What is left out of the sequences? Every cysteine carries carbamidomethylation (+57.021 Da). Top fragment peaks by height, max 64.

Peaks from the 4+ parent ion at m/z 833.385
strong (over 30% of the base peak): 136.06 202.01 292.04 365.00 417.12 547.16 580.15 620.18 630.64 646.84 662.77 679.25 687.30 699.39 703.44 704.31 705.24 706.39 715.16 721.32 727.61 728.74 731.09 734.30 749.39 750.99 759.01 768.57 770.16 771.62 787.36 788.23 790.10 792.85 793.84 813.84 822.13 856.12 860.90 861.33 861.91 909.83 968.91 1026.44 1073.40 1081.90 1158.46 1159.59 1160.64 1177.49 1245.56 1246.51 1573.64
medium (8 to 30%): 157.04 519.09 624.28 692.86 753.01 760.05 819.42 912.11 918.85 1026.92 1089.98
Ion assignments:
136.06: imm(Y)
157.04: y1-H2O
202.01: b2
365.00: b3
417.12: y3
819.42: y7
860.90: y15²⁺
968.91: y17²⁺
1026.44: y18²⁺
1081.90: y29³⁺
1089.98: y19²⁺
1158.46: y10
1177.49: y21²⁺
1245.56: y11
1246.51: y11 13C
1573.64: y14
Best hit: SNYQAQTGQSSQDTNFTVQSPNKDSVTQNR [confident]
Mods: none; Theoretical neutral mass: 3329.5145 Da; Share of listed intensity explained: 23%; Bond coverage: 13 of 29; Organism: Trichodesmium erythraeum; Order not shown by the fragments: Q4-Q9, T14-N15, T17-Q19, P21-K23, D24-T27, Q28-R30

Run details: The origin of the sample is Trichodesmium erythraeum IMS101. Digestion of the proteins employed trypsin. The experiment used Orbitrap Fusion as its mass spectrometer. Expect fragment mass errors of up to 0.5 m/z.